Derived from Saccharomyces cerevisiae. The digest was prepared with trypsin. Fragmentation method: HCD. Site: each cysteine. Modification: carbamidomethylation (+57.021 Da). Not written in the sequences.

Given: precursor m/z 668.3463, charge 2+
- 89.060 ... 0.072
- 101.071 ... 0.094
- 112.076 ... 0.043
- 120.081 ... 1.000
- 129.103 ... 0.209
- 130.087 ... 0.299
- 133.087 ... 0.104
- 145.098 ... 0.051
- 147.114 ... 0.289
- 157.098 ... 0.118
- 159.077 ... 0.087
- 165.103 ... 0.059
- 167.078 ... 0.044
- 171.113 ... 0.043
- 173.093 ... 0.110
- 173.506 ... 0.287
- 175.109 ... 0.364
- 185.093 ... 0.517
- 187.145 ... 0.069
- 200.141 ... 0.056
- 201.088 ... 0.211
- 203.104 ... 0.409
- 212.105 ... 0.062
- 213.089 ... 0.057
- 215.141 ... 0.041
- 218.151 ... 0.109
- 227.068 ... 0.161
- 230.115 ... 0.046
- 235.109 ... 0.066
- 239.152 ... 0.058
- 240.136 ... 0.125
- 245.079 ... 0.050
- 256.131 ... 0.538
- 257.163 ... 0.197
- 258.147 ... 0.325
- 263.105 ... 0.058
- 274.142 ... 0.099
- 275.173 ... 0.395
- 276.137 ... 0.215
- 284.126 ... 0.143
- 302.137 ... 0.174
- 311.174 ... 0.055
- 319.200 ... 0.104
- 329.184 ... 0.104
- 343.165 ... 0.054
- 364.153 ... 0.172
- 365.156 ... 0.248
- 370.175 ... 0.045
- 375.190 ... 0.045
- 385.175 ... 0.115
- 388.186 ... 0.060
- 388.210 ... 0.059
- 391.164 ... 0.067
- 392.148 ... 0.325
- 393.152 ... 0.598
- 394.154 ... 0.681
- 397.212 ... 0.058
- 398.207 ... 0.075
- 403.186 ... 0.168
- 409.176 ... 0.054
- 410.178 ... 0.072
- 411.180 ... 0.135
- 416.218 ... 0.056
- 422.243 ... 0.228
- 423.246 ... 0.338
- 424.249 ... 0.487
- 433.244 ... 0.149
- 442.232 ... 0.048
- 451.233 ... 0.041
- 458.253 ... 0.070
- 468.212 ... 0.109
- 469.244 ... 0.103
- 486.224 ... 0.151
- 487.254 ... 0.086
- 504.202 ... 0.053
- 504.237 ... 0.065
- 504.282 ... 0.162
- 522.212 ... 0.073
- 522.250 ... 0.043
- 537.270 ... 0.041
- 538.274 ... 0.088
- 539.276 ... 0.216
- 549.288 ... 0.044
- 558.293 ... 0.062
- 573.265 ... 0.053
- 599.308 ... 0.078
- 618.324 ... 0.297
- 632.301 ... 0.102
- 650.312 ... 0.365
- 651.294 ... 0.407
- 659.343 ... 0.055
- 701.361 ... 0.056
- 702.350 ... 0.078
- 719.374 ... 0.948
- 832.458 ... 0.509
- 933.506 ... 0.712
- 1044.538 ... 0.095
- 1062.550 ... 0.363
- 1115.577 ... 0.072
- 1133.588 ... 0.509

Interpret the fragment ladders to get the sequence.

Precursor (2+) at m/z 668.3463: neutral mass 1334.678 Da.

The y ions, taken from the C-terminus, build up from water plus a proton (19.018):
y1 147.114: +128.096 = K
y2 218.151: +71.037 = A
y3 319.200: +101.049 = T
y4 433.244: +114.044 = N
y5 504.282: +71.038 = A
y6 618.324: +114.042 = N
y7 719.374: +101.050 = T
y8 832.458: +113.084 = L/I
y9 933.506: +101.048 = T
y10 1062.550: +129.044 = E
y11 1133.588: +71.038 = A
How far from the last y ion to MH+? 202.10 = maybe A + M, or T + T; order not shown

In the b series, reading runs from the N-terminus and begins at a proton (1.007):
b2 203.104: +202.097 = maybe A + M, or T + T; order not shown
b3 274.142: +71.038 = A
b4 403.186: +129.044 = E
b5 504.237: +101.051 = T

From these steps alone: (202.097 Da)AETLTNANTAK. Mass does not tell L from I, so L stands for either.

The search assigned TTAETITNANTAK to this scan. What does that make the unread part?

The gap of 202.097 is TT, calculated 202.095.
Peptide mass: 1334.668 Da (calculated).

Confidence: 0.99
Peaks accounted for: 719.37 (y7), 933.51 (y9), 256.13 (b3-18), 185.09 (b2-18), 1133.59 (y11), 832.46 (y8), 203.10 (b2), 175.11 (a2), 1062.55 (y10), 130.09 (y1-17), 618.32 (y6), 147.11 (y1), 201.09 (AE internal), 129.10 (y1-18), 302.14 (TAE internal), 403.19 (b4), 504.28 (y5), 486.22 (b5-18), 433.24 (y4), 284.13 (TAE-18 internal), 385.18 (b4-18), 173.09 (TA internal), 218.15 (y2), 329.18 (ITN internal), 319.20 (y3), 274.14 (b3), 1044.54 (y10-18), 487.25 (y5-17), 599.31 (b6-18), 702.35 (y7-17), 1115.58 (y11-18), 458.25 (y9-18^2), 187.15 (TI-28 internal), 504.24 (b5), 558.29 (y11-18^2), 416.22 (y4-17), 200.14 (y2-18), 701.36 (y7-18), 659.34 (prec-18^2), 311.17 (ITN-18 internal), 145.10 (TA-28 internal), 375.19 (a4), 215.14 (TI internal)